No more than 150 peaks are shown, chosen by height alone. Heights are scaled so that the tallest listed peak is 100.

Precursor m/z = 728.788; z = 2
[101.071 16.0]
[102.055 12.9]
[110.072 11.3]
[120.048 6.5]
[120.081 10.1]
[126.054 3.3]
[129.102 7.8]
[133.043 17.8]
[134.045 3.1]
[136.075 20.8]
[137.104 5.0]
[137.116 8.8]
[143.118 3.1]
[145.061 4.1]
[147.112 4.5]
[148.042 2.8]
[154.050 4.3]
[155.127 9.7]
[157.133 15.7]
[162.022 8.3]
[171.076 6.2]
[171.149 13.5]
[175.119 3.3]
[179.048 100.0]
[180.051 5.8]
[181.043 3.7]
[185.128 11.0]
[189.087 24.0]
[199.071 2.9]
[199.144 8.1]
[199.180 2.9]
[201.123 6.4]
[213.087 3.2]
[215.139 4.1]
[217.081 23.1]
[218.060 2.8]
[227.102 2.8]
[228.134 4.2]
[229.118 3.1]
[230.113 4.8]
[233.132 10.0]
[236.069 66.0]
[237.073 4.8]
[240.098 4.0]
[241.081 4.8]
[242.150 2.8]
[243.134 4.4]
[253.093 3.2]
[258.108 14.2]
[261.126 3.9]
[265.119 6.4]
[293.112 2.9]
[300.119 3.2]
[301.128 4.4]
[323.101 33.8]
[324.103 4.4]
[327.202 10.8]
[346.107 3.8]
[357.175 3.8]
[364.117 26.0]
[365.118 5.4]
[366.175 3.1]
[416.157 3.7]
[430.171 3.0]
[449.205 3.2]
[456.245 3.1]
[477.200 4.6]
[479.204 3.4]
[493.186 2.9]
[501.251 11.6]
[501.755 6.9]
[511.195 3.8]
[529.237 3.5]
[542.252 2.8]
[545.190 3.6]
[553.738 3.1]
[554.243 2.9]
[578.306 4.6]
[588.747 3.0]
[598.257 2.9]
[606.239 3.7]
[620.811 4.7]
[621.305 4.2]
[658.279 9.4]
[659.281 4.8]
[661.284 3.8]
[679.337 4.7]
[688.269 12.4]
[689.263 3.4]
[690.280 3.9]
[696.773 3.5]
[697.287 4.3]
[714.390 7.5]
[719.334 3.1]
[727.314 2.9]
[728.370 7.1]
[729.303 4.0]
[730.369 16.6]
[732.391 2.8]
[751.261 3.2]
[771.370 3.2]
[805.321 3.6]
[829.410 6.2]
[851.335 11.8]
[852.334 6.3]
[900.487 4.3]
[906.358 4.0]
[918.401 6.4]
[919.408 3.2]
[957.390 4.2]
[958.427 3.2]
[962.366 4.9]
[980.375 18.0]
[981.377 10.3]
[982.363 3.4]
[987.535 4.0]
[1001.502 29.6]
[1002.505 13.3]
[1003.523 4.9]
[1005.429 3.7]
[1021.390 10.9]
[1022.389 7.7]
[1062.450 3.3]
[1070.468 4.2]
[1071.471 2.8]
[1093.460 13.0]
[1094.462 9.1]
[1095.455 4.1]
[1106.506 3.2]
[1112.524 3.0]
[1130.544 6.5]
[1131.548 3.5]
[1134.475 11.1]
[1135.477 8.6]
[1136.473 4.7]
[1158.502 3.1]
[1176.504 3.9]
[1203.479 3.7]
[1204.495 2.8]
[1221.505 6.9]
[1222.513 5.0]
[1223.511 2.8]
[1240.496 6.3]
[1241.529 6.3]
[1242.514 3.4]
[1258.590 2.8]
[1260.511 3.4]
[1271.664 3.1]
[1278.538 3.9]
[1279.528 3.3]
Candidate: SEM(ox)IEYHDISGC(cam) (confidence 0.99)
PTMs: oxidation on M3 and carbamidomethylation on C12
Explained intensity: 55%
Stretches of unproven order: S1-E2
Annotated peaks: 179.05 is y1 +C(cam), 236.07 is y2 +G, 323.10 is y3 +S, 688.27 is y6 +HDI, 851.34 is y7 +Y, 980.38 is y8 +E, 1093.46 is y9 +I, 1240.50 is y10 +M(ox), 217.08 is b2 +SE, 364.12 is b3 +M(ox), 477.20 is b4 +I, 606.24 is b5 +E, 906.36 is b7 +YH, 1021.39 is b8 +D, 511.20 is b8++, 1134.48 is b9 +I, 1221.51 is b10 +S, 1278.54 is b11 +G, 218.06 is y2-H2O, 962.37 is y8-H2O, 1176.50 is y10-CH4SO, 199.07 is b2-H2O, 300.12 is b3-CH4SO, 346.11 is b3-H2O, 957.39 is b8-CH4SO, 1260.51 is b11-H2O, 189.09 is a2, 449.21 is a4, 145.06 is int(SG), 201.12 is int(IS), 215.14 is int(IE-CO), 229.12 is int(DI), 233.13 is int(M(ox)I-CO), 243.13 is int(IE), 253.09 is int(HD), 261.13 is int(M(ox)I), 265.12 is int(EY-CO), 293.11 is int(EY), 301.13 is int(YH), 366.18 is int(HDI), 416.16 is int(YHD), 430.17 is int(EYH), 529.24 is int(YHDI), 102.06 is Imm-E, 110.07 is Imm-H, 133.04 is Imm-C(cam), 136.08 is Imm-Y, 134.05 is Imm-C(cam) 13C, 180.05 is y1 13C, 237.07 is y2 13C, 324.10 is y3 13C, 365.12 is b3 13C, 852.33 is y7 13C, 981.38 is y8 13C, 1022.39 is b8 13C, 1094.46 is y9 13C, 1135.48 is b9 13C, 1136.47 is b9 13C2, 1222.51 is b10 13C, 1223.51 is b10 13C2

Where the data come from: Taxonomy: Homo sapiens. Method used for fragmentation: HCD.